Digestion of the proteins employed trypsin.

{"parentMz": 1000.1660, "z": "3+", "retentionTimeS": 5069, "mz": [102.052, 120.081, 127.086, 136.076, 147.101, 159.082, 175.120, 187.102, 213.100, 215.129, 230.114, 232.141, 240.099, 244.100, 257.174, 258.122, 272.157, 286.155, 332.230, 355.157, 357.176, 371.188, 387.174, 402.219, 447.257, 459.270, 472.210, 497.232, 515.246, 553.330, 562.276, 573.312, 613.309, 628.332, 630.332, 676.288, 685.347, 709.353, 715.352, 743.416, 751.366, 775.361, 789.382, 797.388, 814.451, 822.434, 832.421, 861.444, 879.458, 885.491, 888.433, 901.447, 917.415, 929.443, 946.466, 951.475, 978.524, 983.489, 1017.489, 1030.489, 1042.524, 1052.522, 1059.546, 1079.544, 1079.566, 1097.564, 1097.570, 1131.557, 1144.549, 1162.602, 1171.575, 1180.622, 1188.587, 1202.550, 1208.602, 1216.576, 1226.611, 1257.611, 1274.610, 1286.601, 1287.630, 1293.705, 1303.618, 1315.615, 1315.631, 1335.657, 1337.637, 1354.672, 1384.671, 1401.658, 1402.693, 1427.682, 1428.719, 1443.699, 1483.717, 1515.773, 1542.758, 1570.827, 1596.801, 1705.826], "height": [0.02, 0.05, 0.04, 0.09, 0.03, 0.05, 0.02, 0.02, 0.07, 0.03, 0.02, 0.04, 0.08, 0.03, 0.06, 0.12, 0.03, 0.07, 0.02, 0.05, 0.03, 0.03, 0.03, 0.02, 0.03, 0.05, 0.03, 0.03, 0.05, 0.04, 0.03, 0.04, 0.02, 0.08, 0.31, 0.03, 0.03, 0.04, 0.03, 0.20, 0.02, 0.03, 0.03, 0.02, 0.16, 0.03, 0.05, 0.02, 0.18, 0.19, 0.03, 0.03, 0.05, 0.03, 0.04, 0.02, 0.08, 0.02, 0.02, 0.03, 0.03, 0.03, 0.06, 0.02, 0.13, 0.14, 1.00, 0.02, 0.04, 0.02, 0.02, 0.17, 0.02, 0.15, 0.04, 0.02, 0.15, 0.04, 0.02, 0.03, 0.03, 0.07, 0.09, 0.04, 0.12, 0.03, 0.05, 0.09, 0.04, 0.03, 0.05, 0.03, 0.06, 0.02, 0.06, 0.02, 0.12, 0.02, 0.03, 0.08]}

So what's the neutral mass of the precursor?
2997.476 Da, from (m/z − 1.00728) × 3.

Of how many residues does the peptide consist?
It has 29 residues.

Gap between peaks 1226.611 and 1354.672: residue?
Spacing 128.061 -> glutamine (Q), residue mass 128.059.

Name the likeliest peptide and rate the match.
  SAIDQLGFNLEDVLEQEPDAALGNGGLGR (high)

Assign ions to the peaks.
y12 = 1097.570, y7 = 630.332, y8 = 743.416, y10 = 885.491, y9 = 814.451, y13 = 1226.611, y12-H2O = 1079.566, y14 = 1354.672, b12 = 1303.618, b6 = 628.332, b10 = 1059.546, y15 = 1483.717, y14-NH3 = 1337.637, b13 = 1402.693, b8 = 832.421, F immonium = 120.081, b5 = 515.246, y5 = 459.270, y6 = 573.312, y13-H2O = 1208.602, b9 = 946.466, y2 = 232.141, b13-H2O = 1384.671, b5-H2O = 497.232, b7 = 685.347, internal IDQ = 357.176, b3 = 272.157, b12-NH3 = 1286.601, b10-NH3 = 1042.524, b9-NH3 = 929.443, y16 = 1596.801, b11 = 1188.587, b11-NH3 = 1171.575, y11-NH3 = 983.489, y7-NH3 = 613.309, y1 = 175.120, b14 = 1515.773

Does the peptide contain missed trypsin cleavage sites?
None were missed.

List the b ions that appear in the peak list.
b3, b5, b6, b7, b8, b9, b10, b11, b12, b13 and b14.

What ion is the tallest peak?
Identity of m/z 1097.570: y12 - the last 12 residues (PDAALGNGGLGR), charge 1+.

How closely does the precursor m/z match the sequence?
Theoretical m/z = 1000.1633, thus error = +2.7 ppm.